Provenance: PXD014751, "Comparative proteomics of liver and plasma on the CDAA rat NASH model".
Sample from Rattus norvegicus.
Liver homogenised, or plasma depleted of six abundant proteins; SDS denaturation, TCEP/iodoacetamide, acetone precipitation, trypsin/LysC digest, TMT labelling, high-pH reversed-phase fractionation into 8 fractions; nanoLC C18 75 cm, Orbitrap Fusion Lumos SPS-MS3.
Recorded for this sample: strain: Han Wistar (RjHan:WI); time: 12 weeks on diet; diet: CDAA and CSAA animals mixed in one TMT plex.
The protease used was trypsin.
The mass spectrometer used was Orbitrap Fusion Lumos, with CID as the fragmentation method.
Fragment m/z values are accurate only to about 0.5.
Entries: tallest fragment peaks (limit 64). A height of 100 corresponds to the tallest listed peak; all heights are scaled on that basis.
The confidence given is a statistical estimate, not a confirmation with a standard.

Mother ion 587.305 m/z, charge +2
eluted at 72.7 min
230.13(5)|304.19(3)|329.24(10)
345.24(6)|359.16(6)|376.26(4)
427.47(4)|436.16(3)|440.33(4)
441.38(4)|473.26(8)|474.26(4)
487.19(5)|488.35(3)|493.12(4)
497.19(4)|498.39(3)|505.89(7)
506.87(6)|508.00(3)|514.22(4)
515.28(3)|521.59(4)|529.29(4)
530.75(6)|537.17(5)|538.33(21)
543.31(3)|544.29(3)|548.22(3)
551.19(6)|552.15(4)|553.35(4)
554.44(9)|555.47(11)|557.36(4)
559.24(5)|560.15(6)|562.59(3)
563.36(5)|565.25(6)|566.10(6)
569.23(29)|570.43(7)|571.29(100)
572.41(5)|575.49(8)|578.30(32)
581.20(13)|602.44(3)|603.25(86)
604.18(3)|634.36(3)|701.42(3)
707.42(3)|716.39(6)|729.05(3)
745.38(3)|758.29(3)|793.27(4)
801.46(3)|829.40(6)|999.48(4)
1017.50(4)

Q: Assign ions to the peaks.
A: {"y5": 571.29, "b5": 603.25, "p-H2O^2": 578.30, "y5-NH3": 554.44, "y3": 345.24, "b7": 829.40, "y5 isotope": 572.41, "b9": 999.48, "b5 isotope": 604.18}

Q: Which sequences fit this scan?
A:
  (tmt)-SGGGDPEGLR | 99%

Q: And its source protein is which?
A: Monofunctional C1-tetrahydrofolate synthase, mitochondrial (Mthfd1l, B2GUZ3), residues 38 to 47.

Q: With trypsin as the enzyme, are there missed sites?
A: Count: 0.

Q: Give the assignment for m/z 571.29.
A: m/z 571.29: y5, the last 5 residues (PEGLR), charge 1+.

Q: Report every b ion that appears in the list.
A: b5, b7 and b9.